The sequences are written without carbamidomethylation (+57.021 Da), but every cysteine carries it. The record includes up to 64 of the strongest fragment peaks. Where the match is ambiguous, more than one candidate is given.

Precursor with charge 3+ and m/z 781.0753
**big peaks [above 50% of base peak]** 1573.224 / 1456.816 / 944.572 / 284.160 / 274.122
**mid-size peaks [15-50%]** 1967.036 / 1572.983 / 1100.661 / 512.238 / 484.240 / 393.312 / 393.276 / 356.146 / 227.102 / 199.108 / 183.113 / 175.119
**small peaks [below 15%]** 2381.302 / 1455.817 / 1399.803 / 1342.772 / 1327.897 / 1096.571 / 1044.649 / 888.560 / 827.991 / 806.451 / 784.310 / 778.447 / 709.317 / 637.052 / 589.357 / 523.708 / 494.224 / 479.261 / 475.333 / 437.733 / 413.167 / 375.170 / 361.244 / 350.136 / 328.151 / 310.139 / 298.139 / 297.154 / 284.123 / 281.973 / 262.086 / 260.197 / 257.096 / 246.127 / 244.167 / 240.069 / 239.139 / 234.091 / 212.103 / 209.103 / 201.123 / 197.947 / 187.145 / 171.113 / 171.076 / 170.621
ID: ICTPEEGVGGPGSGVGGLKDITLK (90%)
PTMs: only the fixed ones | Molecular formula: C100H169N27O35S | Theoretical neutral mass: 2340.1995 Da | Error: +1.9 ppm | Matched intensity: 33% | Neutral mass: 2340.204 Da
Identified fragments: 212.103 is int GGP; 246.127 is a2; 260.197 is y2; 274.122 is b2; 310.139 is int TPE-H2O; 328.151 is int TPE; 356.146 is int PEE; 361.244 is y3; 375.170 is b3; 413.167 is int PEEG; 512.238 is int PEEGV; 589.357 is y5; 806.451 is y18^2+; 944.572 is y9; 1100.661 is y11; 1455.817 is y16; 1967.036 is y21

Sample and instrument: The biological source of the sample is Schistosoma mansoni. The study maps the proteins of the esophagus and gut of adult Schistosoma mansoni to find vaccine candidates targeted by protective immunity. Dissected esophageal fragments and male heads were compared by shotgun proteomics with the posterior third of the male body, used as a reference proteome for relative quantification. The sample: material: esophageal fragment; time: adult, 45 days after mouse infection. Digested with trypsin.